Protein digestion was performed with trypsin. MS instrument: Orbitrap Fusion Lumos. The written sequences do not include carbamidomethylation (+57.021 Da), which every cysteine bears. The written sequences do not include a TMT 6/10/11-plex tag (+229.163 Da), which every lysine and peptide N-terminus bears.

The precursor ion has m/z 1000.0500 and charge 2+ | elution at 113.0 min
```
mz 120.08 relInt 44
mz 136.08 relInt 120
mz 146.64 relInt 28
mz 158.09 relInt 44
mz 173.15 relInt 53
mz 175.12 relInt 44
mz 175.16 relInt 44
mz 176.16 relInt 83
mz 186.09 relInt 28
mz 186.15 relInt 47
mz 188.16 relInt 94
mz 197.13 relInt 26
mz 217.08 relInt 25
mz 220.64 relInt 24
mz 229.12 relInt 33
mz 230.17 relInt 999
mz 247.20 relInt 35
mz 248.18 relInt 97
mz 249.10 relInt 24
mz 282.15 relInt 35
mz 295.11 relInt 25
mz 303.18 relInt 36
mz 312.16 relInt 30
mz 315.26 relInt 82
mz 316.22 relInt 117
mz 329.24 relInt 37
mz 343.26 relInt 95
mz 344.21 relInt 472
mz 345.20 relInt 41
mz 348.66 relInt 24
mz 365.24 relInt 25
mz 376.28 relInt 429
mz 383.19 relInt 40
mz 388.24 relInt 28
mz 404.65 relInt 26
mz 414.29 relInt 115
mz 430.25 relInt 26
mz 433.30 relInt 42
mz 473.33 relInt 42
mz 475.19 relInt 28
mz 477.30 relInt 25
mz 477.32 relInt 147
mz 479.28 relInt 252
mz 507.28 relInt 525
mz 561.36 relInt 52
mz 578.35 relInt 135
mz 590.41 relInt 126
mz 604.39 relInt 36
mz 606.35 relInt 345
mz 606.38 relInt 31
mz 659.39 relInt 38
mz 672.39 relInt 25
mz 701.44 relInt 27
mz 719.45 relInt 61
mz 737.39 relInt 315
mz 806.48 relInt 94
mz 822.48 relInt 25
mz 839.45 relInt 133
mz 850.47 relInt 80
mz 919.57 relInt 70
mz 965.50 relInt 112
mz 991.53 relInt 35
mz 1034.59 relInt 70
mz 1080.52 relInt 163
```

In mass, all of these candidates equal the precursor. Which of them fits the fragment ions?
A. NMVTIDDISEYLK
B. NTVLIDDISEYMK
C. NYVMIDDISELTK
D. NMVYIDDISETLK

Chosen: C (NYVMIDDISELTK). Ion types: b and y; matched: 2 for A, 2 for B, 14 for C and 11 for D.

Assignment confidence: very strong
What each peak is:
136.08  imm Y
217.08  internal-SE
229.12  internal-ID
230.17  intact tag
316.22  a1
344.21  b1
376.28  y1
475.19  internal-MIDD
477.32  y2
479.28  a2
507.28  b2
578.35  a3
590.41  y3
606.35  b3
701.44  y4-H2O
719.45  y4
737.39  b4
806.48  y5
822.48  a5
850.47  b5
919.57  y6
965.50  b6
991.53  precursor-NH3(2+)
1034.59  y7
1080.52  b7